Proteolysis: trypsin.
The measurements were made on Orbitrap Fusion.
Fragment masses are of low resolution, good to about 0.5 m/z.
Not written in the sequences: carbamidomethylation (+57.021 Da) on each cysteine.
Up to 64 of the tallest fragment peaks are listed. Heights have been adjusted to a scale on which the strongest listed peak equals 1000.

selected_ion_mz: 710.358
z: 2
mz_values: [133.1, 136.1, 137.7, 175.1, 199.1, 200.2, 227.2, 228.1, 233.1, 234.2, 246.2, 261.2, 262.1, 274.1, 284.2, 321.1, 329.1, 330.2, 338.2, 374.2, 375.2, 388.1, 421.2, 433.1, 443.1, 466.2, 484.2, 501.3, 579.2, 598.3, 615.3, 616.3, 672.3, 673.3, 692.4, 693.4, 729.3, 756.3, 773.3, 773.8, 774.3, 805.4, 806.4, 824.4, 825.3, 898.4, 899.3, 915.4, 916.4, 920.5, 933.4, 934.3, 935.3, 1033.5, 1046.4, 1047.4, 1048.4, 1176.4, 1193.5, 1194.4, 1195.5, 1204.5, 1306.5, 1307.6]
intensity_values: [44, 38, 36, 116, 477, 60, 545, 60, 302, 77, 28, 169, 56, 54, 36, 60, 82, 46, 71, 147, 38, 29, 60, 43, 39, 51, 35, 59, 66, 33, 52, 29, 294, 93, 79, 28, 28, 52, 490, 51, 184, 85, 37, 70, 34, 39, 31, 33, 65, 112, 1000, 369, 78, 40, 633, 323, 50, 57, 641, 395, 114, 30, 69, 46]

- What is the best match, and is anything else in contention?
  ILFLCTGNYYR, 99%

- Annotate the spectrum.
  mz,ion
136.1,imm(Y)
175.1,y1
199.1,a2
227.2,b2
321.1,y2-NH3
338.2,y2
374.2,b3
375.2,b3 iso1
484.2,y3-NH3
501.3,y3
598.3,y4-NH3
615.3,y4
672.3,y5
673.3,y5 iso1
756.3,y6-NH3
773.3,y6
805.4,b7
806.4,b7 iso1
915.4,y7-H2O
916.4,y7-NH3
933.4,y7
934.3,y7 iso1
1046.4,y8
1047.4,y8 iso1
1176.4,y9-NH3
1193.5,y9
1194.4,y9 iso1
1306.5,y10
1307.6,y10 iso1

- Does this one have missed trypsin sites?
  No missed sites.

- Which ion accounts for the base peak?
  At m/z 933.4 the ion is y7, which denotes the last 7 residues (CTGNYYR), charge 1+.

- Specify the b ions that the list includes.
  b2, b3 and b7.